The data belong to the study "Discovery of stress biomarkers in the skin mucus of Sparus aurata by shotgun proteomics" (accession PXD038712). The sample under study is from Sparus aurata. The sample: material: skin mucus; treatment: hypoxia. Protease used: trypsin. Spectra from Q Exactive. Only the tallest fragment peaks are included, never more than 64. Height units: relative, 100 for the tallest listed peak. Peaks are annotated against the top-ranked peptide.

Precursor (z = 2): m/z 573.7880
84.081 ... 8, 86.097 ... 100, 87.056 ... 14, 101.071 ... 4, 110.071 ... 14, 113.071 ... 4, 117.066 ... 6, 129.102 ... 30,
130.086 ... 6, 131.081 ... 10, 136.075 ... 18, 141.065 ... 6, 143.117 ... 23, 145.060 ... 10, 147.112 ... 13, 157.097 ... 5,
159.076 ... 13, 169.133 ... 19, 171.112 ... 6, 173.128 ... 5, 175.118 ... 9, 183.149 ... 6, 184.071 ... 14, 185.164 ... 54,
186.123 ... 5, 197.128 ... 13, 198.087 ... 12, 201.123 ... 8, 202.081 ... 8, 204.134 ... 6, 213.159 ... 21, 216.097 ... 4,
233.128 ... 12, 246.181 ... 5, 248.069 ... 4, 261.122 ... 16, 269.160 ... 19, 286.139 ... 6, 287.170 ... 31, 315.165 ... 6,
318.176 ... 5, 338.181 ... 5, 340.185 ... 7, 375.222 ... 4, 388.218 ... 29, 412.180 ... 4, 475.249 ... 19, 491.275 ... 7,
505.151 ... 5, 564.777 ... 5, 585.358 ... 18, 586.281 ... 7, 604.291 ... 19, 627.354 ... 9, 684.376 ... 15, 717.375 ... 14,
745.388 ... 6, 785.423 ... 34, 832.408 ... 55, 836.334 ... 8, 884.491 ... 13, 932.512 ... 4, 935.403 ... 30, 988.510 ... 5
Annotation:
Imm-L/I: 86.097
y8: 832.408
a4: 287.170
y1-H2O: 129.102
y4: 388.218
y6: 604.291
y5: 475.249
b3-H2O: 184.071
y7: 717.375
y1: 147.112
b2: 145.060
Imm-K-NH3: 84.081
b3: 202.081
y6-H2O: 586.281
a2: 117.066
y1-NH3: 130.086
b4: 315.165
internal-GID: 286.139
y2: 204.134
precursor-H2O(2+): 564.777
y2-H2O: 186.123
b5-H2O: 412.180
Best hit: GSGIDIESPSGK (99%)
Calculated mass: 1145.5564 Da; Mass error: +4.4 ppm; Share of listed intensity explained: 45%; Bond coverage: 9 of 11; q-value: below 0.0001; Organism: Sparus aurata
Apparently also in the isolation window: YPVTGPANAVR [z=2] - y1 175.118, b2 261.122, y6 627.354, y7 684.376, y8 785.423, y9 884.491